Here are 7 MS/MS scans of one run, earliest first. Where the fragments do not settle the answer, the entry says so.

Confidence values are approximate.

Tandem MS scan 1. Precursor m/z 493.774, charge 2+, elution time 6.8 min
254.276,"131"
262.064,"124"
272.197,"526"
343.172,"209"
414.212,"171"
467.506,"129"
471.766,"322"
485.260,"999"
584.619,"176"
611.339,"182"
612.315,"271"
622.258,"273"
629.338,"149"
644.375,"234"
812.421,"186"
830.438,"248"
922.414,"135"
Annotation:
y5: 644.375
y7 +GE: 830.438
b3 +RGE: 343.172
b4 +A: 414.212
b6 +PT: 612.315
b7 +K(+72.02): 812.421
p-NH3(2+): 485.260
Candidate: RGEAPTK(+72.02)R
Conf.: medium

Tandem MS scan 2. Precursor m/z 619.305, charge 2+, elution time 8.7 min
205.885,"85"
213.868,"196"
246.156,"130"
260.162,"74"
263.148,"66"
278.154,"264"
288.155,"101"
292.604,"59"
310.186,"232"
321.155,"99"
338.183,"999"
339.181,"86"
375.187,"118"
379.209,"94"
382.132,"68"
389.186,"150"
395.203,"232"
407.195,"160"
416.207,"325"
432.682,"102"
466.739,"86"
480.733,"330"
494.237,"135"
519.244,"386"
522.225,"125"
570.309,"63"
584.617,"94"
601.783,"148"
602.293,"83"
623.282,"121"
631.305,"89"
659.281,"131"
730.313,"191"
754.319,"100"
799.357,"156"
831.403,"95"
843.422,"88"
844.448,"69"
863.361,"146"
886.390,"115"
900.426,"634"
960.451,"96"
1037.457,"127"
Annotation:
y2 +MK: 278.154
y3 +E: 407.195
y4 +D: 522.225
y5 +H: 659.281
y6 +A: 730.313
y8 +GL: 900.426
y9(2+) +H: 519.244
b2 +K(+72.02)H: 338.183
b3 +G: 395.203
b7: 831.403
b7(2+): 416.207
b8 +E: 960.451
b8(2+): 480.733
y3-H2O: 389.186
b2-NH3: 321.155
a2: 310.186
internal HGLA: 379.209
internal HDE: 382.132
Candidate: K(+72.02)HGLAHDEMK
Conf.: medium

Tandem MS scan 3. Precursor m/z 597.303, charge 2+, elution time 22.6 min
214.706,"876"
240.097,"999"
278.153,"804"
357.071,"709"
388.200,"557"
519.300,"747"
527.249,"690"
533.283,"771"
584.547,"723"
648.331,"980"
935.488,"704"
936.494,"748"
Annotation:
y2 +MK: 278.153
y4 +LQ: 519.300
y5 +E: 648.331
y7 +SK(+72.02): 935.488
y3-H2O: 388.200
b2-H2O: 240.097
b4-H2O: 527.249
y7 iso1: 936.494
Candidate: EQSK(+72.02)ELQMK picked at isotope +1
Conf.: fairly high
Elemental formula: C49H85N13O19S; Cleavages seen: 4 of 8; Source protein: Protein FAM50A (FAM50A, Q14320); Position in protein: 92-100; Stretches of unproven order: E1-Q2, S3-K4, L6-Q7, M8-K9

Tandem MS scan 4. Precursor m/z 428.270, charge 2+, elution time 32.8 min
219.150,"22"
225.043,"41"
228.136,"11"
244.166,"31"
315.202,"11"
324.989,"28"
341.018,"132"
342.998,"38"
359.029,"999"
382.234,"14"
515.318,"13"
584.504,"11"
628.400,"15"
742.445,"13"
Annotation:
y2 +PK: 244.166
y3 +A: 315.202
y4 +K(+72.02): 515.318
y5 +I: 628.400
y6 +N: 742.445
b2 +LN: 228.136
Candidate: LNIK(+72.02)APK
Conf.: very low
Alternatives: LNLK(+72.02)APK (very low); INIK(+72.02)APK (very low)

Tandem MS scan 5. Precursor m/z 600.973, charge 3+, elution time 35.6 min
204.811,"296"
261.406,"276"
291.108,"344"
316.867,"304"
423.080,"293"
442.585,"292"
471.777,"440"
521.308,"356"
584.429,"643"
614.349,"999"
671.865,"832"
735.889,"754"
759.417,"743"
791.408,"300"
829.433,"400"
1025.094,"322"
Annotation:
y7(2+): 471.777
y8(2+) +V: 521.308
y9(2+) +W: 614.349
y10(2+) +D: 671.865
y11(2+) +Q: 735.889
y12-H2O(2+): 791.408
Candidate: GSGEQDWVNRPK(+72.02)TVR
Conf.: very low

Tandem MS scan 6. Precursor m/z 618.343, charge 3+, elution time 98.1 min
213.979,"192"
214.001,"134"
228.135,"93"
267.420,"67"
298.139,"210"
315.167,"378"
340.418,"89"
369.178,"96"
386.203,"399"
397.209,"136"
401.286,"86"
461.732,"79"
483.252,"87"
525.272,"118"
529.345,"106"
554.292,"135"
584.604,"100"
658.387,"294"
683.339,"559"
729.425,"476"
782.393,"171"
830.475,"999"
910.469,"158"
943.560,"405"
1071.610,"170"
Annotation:
y3 +LLR: 401.286
y4 +Q: 529.345
y5 +E: 658.387
y6 +A: 729.425
y7 +T: 830.475
y8 +I: 943.560
y9 +Q: 1071.610
b2 +NK(+72.02): 315.167
b3 +A: 386.203
b4 +P: 483.252
b5 +A: 554.292
b6 +E: 683.339
b7 +V: 782.393
b8 +Q: 910.469
b2-NH3: 298.139
b3-NH3: 369.178
internal VQ: 228.135
internal PAEV: 397.209
Candidate: NK(+72.02)APAEVQITAEQLLR
Conf.: fairly high
Elemental formula: C80H137N23O27; Cleavages seen: 12 of 15; Source protein: Crooked neck-like protein 1 (CRNKL1, Q9BZJ0); Position in protein: 181-196; Stretches of unproven order: N1-K2, L14-R16

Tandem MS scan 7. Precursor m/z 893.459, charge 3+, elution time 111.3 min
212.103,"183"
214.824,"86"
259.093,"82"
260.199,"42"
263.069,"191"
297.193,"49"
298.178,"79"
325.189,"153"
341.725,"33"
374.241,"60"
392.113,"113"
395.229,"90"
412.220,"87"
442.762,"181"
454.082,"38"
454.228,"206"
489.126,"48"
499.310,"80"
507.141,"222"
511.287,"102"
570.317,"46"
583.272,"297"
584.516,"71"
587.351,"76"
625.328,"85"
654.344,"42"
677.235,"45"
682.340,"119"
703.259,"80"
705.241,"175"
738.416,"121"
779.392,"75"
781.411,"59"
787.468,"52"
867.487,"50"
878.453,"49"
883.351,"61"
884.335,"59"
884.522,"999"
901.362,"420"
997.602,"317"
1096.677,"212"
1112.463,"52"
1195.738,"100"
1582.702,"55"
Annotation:
y2 +LK: 260.199
y3 +N: 374.241
y5 +NV: 587.351
y6 +K(+72.02): 787.468
y7 +P: 884.522
y7(2+): 442.762
y8 +L: 997.602
y8(2+): 499.310
y9 +V: 1096.677
y10 +V: 1195.738
b2 +DM(+15.99): 263.069
b3 +E: 392.113
b4 +D: 507.141
b6 +PT: 705.241
b8 +PV: 901.362
b10 +PN: 1112.463
b14: 1582.702
y5-NH3: 570.317
y7-NH3: 867.487
b4-H2O: 489.126
b8-H2O: 883.351
internal PN: 212.103
internal EE: 259.093
internal PK(+72.02): 298.178
internal PNI: 325.189
internal PTPV: 395.229
internal PK(+72.02)N: 412.220
internal PNIE: 454.228
internal PK(+72.02)NV: 511.287
internal PNIEE: 583.272
internal PK(+72.02)NVN: 625.328
internal PNIEEV: 682.340
internal PK(+72.02)NVNL: 738.416
Candidate: DM(+15.99)EDPTPVPNIEEVVLPK(+72.02)NVNLK
Conf.: medium

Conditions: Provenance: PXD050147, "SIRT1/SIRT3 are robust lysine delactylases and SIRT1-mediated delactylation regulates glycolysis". Biological source: Homo sapiens. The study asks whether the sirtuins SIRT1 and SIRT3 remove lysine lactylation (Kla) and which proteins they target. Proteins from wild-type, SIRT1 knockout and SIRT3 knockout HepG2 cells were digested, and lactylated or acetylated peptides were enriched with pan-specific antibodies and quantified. HepG2 cell lysates were digested in solution with trypsin. Peptides were enriched with pan anti-Kla or pan anti-Kac antibody beads in NETN buffer, eluted with 0.1% TFA, and analysed label-free on a Q Exactive HF. The sample: strain: HepG2; material: cells; health: hepatoblastoma; genotype: SIRT1 knockout; extract: lysine lactylation peptide enrichment (pan anti-Kla). The peptides result from digestion with trypsin. Instrument used: Q Exactive HF. Fragmentation used: HCD.